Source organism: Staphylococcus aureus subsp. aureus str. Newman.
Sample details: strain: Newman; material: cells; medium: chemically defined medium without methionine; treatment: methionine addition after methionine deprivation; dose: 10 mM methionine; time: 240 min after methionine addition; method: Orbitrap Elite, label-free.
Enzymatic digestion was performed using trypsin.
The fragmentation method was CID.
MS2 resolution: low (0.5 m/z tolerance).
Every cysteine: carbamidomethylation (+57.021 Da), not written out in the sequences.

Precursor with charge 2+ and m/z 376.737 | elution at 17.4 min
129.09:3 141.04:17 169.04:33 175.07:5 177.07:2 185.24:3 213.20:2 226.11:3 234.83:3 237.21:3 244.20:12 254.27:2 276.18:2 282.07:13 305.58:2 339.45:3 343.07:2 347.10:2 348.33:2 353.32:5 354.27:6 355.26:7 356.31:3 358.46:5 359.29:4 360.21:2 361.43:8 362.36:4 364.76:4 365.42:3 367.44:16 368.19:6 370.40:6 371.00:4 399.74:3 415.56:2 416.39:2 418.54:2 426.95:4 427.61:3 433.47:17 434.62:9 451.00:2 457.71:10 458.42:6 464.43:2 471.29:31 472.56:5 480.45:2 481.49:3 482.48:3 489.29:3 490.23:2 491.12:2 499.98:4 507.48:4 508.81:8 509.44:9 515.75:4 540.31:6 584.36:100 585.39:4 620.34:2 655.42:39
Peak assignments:
129.09,y1-H2O
141.04,a2
169.04,b2
226.11,y2-H2O
244.20,y2
254.27,a3
282.07,b3
471.29,y4
509.44,b5
584.36,y5
585.39,y5 isotope
655.42,y6
Best hit: PAIVQPK
Reliability: 95%
Modifications: none; Elemental formula: C35H61N9O9; Theoretical neutral mass: 751.4592 Da; Intensity explained: 54%; Backbone bonds with an ion: 4 of 6; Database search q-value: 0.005; Peptide ends: one end was not made by the enzyme; Stretches of unproven order: V4-Q5, P6-K7